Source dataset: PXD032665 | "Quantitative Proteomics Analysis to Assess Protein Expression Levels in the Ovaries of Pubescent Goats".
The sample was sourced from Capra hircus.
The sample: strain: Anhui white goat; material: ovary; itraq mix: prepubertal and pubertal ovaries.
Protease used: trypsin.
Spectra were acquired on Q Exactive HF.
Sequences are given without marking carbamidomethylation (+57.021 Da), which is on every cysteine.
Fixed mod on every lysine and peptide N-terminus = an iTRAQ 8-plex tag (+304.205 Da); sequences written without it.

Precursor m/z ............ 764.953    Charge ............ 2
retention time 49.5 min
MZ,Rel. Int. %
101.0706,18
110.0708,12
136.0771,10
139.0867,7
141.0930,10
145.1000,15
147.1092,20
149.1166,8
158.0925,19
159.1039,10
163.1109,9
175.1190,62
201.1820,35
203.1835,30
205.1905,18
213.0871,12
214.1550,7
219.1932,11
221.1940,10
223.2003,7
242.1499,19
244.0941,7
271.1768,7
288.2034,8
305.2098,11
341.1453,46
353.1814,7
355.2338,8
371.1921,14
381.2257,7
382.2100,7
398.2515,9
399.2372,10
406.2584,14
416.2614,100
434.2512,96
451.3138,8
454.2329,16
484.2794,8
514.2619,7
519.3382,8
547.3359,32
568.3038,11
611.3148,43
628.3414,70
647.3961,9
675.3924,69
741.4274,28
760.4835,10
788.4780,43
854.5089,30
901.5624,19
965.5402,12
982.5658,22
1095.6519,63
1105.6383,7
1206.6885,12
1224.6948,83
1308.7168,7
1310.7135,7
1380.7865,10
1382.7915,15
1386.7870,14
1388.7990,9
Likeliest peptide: ELQLIPDQLR
Conf.: 0.99
Mods: only the fixed ones
Chemical formula: C61[13C]7H117N18[15N]O20
Protein match: Nucleoporin 88 (NUP88, A0A452FSU5)
Residues: 678-687
Species: Capra hircus
Neutral mass: 1527.891 Da
Stretches of unproven order: P6-D7
Interpreted peaks:
- 101.0706: imm(Q)
- 158.0925: y1-NH3
- 175.1190: y1
- 213.0871: internal PD
- 214.1550: internal LQ-CO
- 242.1499: internal LQ
- 244.0941: internal DQ
- 271.1768: y2-NH3
- 288.2034: y2
- 305.2098: tag ion
- 341.1453: internal PDQ
- 355.2338: internal LQL
- 398.2515: y3-H2O
- 399.2372: y3-NH3
- 406.2584: a1
- 416.2614: y3
- 434.2512: b1
- 454.2329: internal IPDQ
- 514.2619: y4-NH3
- 519.3382: a2
- 547.3359: b2
- 611.3148: y5-NH3
- 628.3414: y5
- 647.3961: a3
- 675.3924: b3
- 741.4274: y6
- 760.4835: a4
- 788.4780: b4
- 854.5089: y7
- 901.5624: b5
- 965.5402: y8-NH3
- 982.5658: y8
- 1095.6519: y9